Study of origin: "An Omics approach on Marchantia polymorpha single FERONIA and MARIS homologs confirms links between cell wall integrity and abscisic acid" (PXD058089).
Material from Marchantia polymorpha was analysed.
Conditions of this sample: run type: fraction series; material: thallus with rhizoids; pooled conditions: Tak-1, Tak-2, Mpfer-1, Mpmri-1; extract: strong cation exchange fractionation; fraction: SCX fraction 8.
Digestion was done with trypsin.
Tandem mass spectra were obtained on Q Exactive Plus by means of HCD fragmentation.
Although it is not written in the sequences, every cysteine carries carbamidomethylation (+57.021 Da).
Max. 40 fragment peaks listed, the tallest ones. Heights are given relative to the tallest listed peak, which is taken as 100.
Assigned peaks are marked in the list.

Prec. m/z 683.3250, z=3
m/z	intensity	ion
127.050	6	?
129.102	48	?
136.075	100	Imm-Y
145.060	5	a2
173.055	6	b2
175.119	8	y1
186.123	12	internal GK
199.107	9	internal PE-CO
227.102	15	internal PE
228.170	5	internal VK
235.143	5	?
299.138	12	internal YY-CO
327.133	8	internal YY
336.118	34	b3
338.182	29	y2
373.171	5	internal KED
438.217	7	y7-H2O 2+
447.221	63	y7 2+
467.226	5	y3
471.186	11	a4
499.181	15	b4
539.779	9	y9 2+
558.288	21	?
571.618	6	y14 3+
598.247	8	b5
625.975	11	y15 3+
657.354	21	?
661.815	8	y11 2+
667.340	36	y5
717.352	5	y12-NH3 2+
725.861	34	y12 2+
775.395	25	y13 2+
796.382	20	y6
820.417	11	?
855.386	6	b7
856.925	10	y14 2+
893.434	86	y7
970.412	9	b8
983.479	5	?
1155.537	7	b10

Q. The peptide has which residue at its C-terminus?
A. R (arginine).

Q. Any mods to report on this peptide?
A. No, none.

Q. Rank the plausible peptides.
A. GDYYVKEDGKPESLEYR (secure, 99%)